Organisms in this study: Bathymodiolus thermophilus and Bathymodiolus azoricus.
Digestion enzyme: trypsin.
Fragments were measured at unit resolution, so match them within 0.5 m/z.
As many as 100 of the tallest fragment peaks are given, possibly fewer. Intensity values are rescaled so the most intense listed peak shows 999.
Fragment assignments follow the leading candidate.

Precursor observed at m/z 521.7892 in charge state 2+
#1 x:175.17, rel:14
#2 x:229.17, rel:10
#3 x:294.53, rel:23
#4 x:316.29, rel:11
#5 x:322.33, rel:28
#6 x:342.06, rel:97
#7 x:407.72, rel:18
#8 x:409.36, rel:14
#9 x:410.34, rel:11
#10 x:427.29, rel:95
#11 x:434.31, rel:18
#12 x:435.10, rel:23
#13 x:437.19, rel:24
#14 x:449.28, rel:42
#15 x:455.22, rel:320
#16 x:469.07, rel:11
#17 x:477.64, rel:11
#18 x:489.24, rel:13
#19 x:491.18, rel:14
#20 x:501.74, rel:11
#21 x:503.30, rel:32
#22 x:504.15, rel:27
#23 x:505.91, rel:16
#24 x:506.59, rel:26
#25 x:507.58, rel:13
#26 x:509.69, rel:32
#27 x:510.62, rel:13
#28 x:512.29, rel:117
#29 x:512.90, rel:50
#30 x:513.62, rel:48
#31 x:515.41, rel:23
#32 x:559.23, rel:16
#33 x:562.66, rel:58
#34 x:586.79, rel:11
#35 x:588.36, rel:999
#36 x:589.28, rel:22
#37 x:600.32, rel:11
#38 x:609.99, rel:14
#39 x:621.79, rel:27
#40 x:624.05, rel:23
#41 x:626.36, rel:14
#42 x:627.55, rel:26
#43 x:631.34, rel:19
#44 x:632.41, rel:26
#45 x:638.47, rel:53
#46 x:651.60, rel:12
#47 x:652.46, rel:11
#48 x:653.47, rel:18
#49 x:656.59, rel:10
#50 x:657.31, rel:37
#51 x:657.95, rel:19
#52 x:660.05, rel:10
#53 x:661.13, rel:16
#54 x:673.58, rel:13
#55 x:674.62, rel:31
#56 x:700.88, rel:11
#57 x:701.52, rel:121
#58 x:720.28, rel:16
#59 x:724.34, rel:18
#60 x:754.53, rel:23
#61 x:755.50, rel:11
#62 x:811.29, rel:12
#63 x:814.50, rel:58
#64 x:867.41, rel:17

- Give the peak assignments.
  - y5, 588.36
- y6, 701.52
- y7, 814.50
- b3, 342.06
- b4, 455.22
- b4-H2O, 437.19
- a4, 427.29
- precursor-H2O(2+), 512.29
- y5 isotope, 589.28

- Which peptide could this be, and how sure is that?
  * LDIIPMQGR	99%